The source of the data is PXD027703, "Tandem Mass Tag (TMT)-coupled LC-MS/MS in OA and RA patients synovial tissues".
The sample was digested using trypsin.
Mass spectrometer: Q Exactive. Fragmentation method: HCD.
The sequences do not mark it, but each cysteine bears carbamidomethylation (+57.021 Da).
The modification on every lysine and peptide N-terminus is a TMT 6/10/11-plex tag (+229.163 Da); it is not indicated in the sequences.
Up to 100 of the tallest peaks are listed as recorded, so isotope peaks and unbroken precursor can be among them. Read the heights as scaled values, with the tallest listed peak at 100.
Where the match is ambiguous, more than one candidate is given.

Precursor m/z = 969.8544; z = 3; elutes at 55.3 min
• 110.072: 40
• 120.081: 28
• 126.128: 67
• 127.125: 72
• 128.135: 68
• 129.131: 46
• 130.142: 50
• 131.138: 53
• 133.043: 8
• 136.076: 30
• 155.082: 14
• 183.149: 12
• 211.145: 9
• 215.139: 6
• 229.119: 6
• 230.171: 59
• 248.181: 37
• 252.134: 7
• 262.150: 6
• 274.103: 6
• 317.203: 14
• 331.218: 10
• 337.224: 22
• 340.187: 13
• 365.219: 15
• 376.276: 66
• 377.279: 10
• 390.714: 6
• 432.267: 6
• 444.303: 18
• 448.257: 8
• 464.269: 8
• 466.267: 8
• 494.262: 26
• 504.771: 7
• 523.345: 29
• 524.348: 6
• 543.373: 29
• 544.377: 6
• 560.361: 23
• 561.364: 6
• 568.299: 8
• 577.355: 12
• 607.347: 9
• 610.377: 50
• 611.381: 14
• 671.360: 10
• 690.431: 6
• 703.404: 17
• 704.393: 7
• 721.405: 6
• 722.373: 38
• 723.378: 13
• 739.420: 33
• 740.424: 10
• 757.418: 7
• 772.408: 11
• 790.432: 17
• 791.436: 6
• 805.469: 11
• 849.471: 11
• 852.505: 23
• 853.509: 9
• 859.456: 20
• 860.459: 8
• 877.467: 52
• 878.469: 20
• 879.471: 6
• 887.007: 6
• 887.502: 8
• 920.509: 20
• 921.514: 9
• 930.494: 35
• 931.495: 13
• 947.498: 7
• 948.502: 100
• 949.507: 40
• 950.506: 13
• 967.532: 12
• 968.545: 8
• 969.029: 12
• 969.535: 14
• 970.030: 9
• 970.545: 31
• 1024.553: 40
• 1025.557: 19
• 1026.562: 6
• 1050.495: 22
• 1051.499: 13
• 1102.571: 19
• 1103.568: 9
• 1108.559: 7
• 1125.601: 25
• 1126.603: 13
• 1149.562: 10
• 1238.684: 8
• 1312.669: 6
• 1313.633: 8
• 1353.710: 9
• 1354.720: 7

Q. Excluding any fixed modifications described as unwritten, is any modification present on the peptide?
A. None.

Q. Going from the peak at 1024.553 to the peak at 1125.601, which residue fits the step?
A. The observed gap, 101.048, agrees with the residue mass of threonine (T), 101.048.

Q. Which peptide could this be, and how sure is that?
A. TLVCSSAPGPLELDLTGDLESFK
ID confidence: 0.99

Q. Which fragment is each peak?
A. 376.276 -> y1 | 523.345 -> y2 | 610.377 -> y3 | 739.420 -> y4 | 852.505 -> y5 | 967.532 -> y6 | 1024.553 -> y7 | 1125.601 -> y8 | 1238.684 -> y9 | 1353.710 -> y10 | 331.218 -> b1 | 444.303 -> b2 | 543.373 -> b3 | 703.404 -> b4 | 790.432 -> b5 | 877.467 -> b6 | 948.502 -> b7 | 1102.571 -> b9 | 721.405 -> y4-18 | 859.456 -> b6-18 | 930.494 -> b7-18 | 849.471 -> a6 | 920.509 -> a7 | 155.082 -> int PG | 183.149 -> int PL-28 | 211.145 -> int PL | 215.139 -> int LT | 229.119 -> int LD | 252.134 -> int PGP | 274.103 -> int TGD | 340.187 -> int PLE | 365.219 -> int PGPL | 494.262 -> int PGPLE | 568.299 -> int PLELD | 607.347 -> int PGPLEL | 120.081 -> imm F | 133.043 -> imm C(cam) | 230.171 -> cleaved tag | 126.128 -> reporter | 127.125 -> reporter | 128.135 -> reporter | 129.131 -> reporter | 130.142 -> reporter | 131.138 -> reporter | 377.279 -> y1 13C | 524.348 -> y2 13C | 544.377 -> b3 13C | 611.381 -> y3 13C | 740.424 -> y4 13C | 791.436 -> b5 13C | 853.509 -> y5 13C | 860.459 -> b6-18 13C | 878.469 -> b6 13C | 879.471 -> b6 13C2 | 921.514 -> a7 13C | 931.495 -> b7-18 13C | 949.507 -> b7 13C | 950.506 -> b7 13C2 | 1025.557 -> y7 13C | 1026.562 -> y7 13C2 | 1103.568 -> b9 13C | 1126.603 -> y8 13C | 1354.720 -> y10 13C

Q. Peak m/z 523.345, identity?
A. The signal at m/z 523.345 is annotated y2: the last 2 residues (FK), charge 1+.

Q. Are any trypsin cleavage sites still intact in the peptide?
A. No missed cleavages.